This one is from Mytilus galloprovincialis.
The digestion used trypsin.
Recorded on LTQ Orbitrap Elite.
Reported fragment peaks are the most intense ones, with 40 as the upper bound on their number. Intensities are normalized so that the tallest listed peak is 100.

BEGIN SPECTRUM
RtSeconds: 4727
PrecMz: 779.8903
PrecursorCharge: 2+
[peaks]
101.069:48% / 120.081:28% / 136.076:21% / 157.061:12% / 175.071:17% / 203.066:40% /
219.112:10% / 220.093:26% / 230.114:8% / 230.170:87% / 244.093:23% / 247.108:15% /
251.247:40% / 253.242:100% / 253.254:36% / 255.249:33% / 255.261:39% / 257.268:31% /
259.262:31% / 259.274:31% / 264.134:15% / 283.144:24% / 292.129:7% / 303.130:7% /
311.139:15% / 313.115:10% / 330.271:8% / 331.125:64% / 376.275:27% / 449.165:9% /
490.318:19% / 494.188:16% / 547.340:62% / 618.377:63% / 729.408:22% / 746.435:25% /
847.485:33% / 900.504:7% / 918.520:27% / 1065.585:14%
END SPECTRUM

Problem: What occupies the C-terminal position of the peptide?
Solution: It is lysine (K).

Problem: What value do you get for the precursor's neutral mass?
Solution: First m/z − 1.00728, then × 2: 1557.766 Da.

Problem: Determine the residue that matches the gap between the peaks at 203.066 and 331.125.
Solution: A difference of 128.059 is observed; it matches glutamine (Q), residue mass 128.059.

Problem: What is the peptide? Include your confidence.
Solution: SDQYFATQAGNK(tmt)
Assignment confidence: 0.99

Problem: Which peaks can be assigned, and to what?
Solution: {"120.081": "F immonium", "136.076": "Y immonium", "175.071": "a2", "203.066": "b2", "219.112": "int(FA)", "230.114": "int(TQ)", "230.170": "whole tag", "244.093": "int(DQ)", "264.134": "int(QY-CO)", "283.144": "int(YF-CO)", "292.129": "int(QY)", "303.130": "a3", "311.139": "int(YF)", "313.115": "b3-H2O", "331.125": "b3", "376.275": "y1", "490.318": "y2", "494.188": "b4", "547.340": "y3", "618.377": "y4", "729.408": "y5-NH3", "746.435": "y5", "847.485": "y6", "900.504": "y7-H2O", "918.520": "y7", "1065.585": "y8"}

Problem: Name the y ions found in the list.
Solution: y1, y2, y3, y4, y5, y6, y7 and y8.

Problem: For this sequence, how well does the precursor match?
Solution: The mass error is +2.2 ppm, as the calculated m/z is 779.8886.

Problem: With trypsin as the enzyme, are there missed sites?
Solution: The peptide contains none.